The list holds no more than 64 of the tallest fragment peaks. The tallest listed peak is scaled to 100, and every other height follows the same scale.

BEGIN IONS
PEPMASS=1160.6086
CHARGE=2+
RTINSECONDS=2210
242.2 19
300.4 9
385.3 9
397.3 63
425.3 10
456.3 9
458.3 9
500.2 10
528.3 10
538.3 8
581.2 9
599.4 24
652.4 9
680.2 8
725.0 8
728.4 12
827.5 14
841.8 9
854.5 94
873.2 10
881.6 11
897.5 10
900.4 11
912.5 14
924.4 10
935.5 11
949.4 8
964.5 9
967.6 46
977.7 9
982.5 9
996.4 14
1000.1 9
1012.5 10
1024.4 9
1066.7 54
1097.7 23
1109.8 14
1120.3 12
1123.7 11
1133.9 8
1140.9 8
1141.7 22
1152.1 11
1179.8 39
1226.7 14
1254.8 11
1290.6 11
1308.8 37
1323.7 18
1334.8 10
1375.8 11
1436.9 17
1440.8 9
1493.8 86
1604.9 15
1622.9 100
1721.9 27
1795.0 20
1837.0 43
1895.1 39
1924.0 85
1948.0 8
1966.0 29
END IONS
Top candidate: VAALEDVEGQEIVIGRDEPPAL
Estimated confidence: 99%
Molecular formula: C101H166N26O36; Calculated monoisotopic mass: 2319.1958 Da; Intensity explained: 67%; Bond coverage: 15 of 21; Observed mass: 2319.203 Da
Marked peaks:
m/z 1622.9: y15
m/z 854.5: y8
m/z 1493.8: y14
m/z 1924.0: b18
m/z 397.3: y4
m/z 1066.7: y10
m/z 967.6: y9
m/z 1837.0: y17
m/z 1179.8: y11
m/z 1308.8: y12
m/z 1966.0: y18
m/z 1721.9: y16
m/z 599.4: b6
m/z 1141.7: b11
m/z 1795.0: b17
m/z 242.2: b3
m/z 1436.9: y13
m/z 1604.9: y15-H2O
m/z 827.5: b8
m/z 1254.8: b12
m/z 1123.7: b11-H2O
m/z 1012.5: b10
m/z 300.4: y3
m/z 456.3: a5
m/z 1948.0: y18-H2O

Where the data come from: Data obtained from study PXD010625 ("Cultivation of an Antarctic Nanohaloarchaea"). Experimental condition: run type: fraction series; organism: Candidatus Nanohaloarchaeum antarcticus with Halorubrum lacusprofundi (enrichment co-culture); material: cells (whole cell protein extract); extract: SDS-PAGE gel slice, in-gel trypsin digest; fraction: gel slice below 52 kDa. Digestion protease: trypsin. Spectrometer: Orbitrap Fusion Lumos. Fragment m/z values are accurate only to about 0.5.